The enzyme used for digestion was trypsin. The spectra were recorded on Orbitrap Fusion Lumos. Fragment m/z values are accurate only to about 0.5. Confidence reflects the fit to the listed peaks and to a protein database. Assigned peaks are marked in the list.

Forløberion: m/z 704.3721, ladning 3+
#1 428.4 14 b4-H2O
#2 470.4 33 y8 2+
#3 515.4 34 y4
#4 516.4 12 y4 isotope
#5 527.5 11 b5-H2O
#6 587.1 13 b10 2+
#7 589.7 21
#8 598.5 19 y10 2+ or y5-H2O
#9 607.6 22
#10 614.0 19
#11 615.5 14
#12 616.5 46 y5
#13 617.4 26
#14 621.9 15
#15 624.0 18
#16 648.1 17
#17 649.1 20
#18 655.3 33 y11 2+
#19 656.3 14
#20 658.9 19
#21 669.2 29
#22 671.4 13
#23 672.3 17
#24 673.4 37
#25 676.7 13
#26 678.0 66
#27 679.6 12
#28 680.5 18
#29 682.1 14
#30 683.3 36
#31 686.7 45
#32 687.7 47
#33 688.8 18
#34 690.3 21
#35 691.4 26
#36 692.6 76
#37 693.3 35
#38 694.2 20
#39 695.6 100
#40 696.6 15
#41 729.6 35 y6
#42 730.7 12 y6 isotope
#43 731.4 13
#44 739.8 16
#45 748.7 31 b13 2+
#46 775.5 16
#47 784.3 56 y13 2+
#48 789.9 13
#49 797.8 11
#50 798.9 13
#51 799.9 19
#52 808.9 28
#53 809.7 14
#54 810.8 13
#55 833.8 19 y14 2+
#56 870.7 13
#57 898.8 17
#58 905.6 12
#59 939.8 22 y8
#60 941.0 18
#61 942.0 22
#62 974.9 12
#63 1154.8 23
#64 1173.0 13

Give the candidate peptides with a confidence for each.
ETSQVEELKQPLLTPDQR [very high, 99%]

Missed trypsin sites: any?
1, after K9.